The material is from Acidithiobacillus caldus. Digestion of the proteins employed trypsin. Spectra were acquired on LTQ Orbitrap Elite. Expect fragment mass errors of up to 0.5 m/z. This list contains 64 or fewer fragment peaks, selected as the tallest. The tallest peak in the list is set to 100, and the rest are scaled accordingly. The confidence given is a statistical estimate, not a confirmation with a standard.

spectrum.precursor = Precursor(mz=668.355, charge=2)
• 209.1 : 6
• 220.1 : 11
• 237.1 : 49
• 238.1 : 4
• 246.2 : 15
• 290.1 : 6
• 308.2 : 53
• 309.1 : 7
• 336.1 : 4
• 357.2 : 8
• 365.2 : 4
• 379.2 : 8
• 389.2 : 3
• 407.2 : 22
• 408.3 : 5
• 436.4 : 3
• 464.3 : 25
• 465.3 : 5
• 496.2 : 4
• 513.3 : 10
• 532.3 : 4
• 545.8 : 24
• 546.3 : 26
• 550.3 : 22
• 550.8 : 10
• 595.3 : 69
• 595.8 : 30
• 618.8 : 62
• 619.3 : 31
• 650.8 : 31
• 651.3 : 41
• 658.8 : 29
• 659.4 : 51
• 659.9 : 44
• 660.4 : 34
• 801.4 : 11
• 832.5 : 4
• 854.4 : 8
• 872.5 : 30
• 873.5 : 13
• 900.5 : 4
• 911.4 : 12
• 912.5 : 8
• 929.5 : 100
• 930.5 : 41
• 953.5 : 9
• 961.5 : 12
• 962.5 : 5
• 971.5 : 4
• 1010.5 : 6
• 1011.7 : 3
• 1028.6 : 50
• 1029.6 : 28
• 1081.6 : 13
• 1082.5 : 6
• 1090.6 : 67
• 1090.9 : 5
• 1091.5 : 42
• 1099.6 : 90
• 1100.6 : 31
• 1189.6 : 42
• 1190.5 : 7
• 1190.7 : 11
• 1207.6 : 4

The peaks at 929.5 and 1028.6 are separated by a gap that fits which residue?
The gap amounts to 99.1; the matching residue is valine (V) at residue mass 99.1.

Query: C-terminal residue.
Lysine, written K.

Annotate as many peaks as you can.
a2 = 209.1; b2 = 237.1; y2 = 246.2; b3-H2O = 290.1; b3 = 308.2; y3-H2O = 357.2; a4 = 379.2; b4-H2O = 389.2; b4 = 407.2; b4 isotope = 408.3; a5 = 436.4; b5 = 464.3; b10^2 = 545.8; y10^2 = 550.3; b11^2 = 595.3; y11^2 = 618.8; precursor-H2O^2 = 659.4; b8 = 832.5; y7-H2O = 854.4; y7 = 872.5; y7 isotope = 873.5; y8-H2O = 911.4; y8 = 929.5; y8 isotope = 930.5; b9 = 961.5; b9 isotope = 962.5; y9-H2O = 1010.5; y9-H2O isotope = 1011.7; y9 = 1028.6; y9 isotope = 1029.6; y10-H2O = 1081.6; b10 = 1090.6; y10 = 1099.6; y10 isotope = 1100.6; b11 = 1189.6; b11 isotope = 1190.5

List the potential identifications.
  VHAVGPDREEVK (prob. 99%)

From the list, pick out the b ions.
b2, b3, b4, b5, b8, b9, b10 and b11.

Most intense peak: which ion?
The ion at m/z 929.5 is y8, corresponding to the last 8 residues (GPDREEVK), charge 1+.